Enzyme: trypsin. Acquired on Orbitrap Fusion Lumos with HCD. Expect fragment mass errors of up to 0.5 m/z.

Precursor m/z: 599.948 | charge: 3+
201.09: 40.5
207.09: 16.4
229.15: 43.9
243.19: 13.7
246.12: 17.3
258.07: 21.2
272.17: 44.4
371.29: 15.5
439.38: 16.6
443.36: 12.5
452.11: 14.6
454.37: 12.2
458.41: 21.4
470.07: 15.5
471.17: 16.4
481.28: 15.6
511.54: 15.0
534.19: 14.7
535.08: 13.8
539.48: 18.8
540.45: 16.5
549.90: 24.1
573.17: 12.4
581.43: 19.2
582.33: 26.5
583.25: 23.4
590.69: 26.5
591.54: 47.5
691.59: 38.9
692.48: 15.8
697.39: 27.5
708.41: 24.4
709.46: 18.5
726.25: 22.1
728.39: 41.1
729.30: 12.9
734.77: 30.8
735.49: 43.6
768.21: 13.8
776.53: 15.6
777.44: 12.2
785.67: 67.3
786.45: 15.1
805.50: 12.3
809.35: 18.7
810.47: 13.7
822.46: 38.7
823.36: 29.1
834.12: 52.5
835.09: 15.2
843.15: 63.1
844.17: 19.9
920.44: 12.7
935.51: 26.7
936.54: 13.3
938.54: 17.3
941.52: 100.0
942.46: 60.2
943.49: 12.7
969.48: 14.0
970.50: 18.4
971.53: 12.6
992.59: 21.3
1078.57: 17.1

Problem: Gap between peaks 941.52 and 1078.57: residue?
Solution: The peaks are 137.05 apart, matching histidine (H) with residue mass 137.06.

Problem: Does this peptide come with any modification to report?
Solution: No modification to report.

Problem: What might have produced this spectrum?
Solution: LDTSSESHPFYTGTQK
Est. probability: 99%
Other possibilities: none close

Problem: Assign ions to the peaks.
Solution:
y8 941.52
y14 2+ 785.67
y15 2+ 843.15
y8 iso1 942.46
b2 229.15
a2 201.09
y12 2+ 691.59
y13 2+ 734.77
y6 697.39
y9 1078.57
y8 2+ 471.17
y5 534.19

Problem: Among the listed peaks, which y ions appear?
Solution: y5, y6, y8, y9, y12, y13, y14 and y15.